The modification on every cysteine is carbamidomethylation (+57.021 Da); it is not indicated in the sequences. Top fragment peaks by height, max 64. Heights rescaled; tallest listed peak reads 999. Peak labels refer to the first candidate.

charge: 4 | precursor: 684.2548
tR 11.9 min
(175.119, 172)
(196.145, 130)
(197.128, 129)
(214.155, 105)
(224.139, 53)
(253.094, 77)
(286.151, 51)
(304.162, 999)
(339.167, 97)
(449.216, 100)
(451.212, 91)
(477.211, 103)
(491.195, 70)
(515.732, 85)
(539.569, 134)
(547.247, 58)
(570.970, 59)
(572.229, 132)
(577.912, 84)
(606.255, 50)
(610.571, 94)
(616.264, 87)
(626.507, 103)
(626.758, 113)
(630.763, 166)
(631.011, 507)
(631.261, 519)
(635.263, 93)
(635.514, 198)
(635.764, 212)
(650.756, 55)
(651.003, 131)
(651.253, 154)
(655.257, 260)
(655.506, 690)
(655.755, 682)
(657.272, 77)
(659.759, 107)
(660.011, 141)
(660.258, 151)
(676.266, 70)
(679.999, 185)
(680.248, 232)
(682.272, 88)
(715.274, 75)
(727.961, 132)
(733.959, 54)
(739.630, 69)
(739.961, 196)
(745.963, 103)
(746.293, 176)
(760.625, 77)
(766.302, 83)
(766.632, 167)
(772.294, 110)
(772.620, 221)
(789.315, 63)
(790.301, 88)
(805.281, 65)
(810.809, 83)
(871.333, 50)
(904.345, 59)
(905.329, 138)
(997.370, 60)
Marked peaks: 304.162 is y2, 680.248 is parent-NH3⁴⁺ M+1, 679.999 is parent-NH3⁴⁺, 175.119 is y1, 660.258 is parent-H3PO4⁴⁺ M+2, 660.011 is parent-H3PO4⁴⁺ M+1, 572.229 is y13³⁺, 659.759 is parent-H3PO4⁴⁺, 214.155 is a2, 477.211 is b4-NH3, 339.167 is b3-H2O, 610.571 is y14³⁺, 451.212 is y7-H3PO4²⁺, 616.264 is y5-H3PO4, 515.732 is y8-H3PO4²⁺, 491.195 is y7-H2O²⁺, 547.247 is y4, 224.139 is b2-H2O, 286.151 is y2-H2O, 606.255 is b5-NH3
Possible sequences: {"QLDHES(ph)DDADREDEERS(ph)QDER": 0.90}
Modified residues: phosphorylation on S6 and phosphorylation on S17
Mass error: +2.8 ppm
Intensity explained: 31%
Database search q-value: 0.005
Protein: DmX-like protein 2 (Dmxl2, Q8BPN8)
Protein positions: 418-438
Organism: Mus musculus
Measured neutral mass: 2732.990 Da
Order not shown by the fragments: Q1-D7, A9-S17, Q18-D19

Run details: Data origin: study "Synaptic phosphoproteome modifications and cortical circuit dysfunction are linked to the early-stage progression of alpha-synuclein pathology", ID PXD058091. Sample species: Mus musculus. Digestion enzyme: trypsin. Spectra from Orbitrap Fusion Lumos, fragmentation method HCD.